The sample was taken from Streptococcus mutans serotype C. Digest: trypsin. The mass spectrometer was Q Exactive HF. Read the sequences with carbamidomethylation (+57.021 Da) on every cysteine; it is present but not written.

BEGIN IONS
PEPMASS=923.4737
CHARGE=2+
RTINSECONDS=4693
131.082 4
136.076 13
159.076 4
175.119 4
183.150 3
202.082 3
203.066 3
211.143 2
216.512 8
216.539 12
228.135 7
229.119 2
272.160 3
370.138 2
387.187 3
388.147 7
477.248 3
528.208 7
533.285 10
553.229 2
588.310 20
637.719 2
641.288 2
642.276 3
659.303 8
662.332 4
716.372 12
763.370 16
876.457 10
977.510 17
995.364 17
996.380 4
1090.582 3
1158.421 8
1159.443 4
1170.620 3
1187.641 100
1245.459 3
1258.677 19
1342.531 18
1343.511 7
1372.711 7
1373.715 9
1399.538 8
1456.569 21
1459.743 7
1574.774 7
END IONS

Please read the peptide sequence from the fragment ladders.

Precursor at m/z 923.4737 and 2+, hence neutral mass 1844.933 Da.

In the y series, reading runs from the C-terminus and begins at water plus a proton (19.018):
y1 175.119: +156.101 = R
y(n) 533.285: +358.166 = a gap, left open
y(n) 662.332: +129.047 = E
y(n) 763.370: +101.038 = T
y(n) 876.457: +113.087 = L/I
y(n) 977.510: +101.053 = T
y(n) 1090.582: +113.072 = L/I
y(n) 1187.641: +97.059 = P
y(n) 1258.677: +71.036 = A
y(n) 1372.711: +114.034 = N
y(n) 1459.743: +87.032 = S
y(n) 1574.774: +115.031 = D
MH+ - last y ion: 271.17 = a gap, left open

b fragments, read from the N-terminus, starting with one proton (1.007):
b2 159.076: +158.069 = a gap (could be A + S, or G + T, in either order)
b3 272.160: +113.084 = L/I
b4 387.187: +115.027 = D
b(n) 659.303: +272.116 = a gap, left open

That gives <158.069>LDSNAPLTLTE<358.166>R; these steps do not settle the rest. L is written for L/I.

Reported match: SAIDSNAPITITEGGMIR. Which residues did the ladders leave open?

158.069 Da is SA, whose residues add up to 158.069.
358.166 Da is GGMI, whose residues add up to 358.167.
Its calculated mass is 1844.930 Da, and the precursor gives 1844.933.

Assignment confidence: 99%
Matched peaks:
175.12  y1+
533.29  y5+
662.33  y6+
763.37  y7+
876.46  y8+
977.51  y9+
1090.58  y10+
1187.64  y11+
1258.68  y12+
1372.71  y13+
1459.74  y14+
1574.77  y15+
159.08  b2+
272.16  b3+
387.19  b4+
659.30  b7+
1170.62  y11-NH3+
641.29  b7-H2O+
642.28  b7-NH3+
131.08  a2+
183.15  internal-PI-CO
202.08  internal-SN
203.07  internal-DS
211.14  internal-PI
229.12  internal-ID
388.15  internal-DSNA
1373.72  y13+ isotope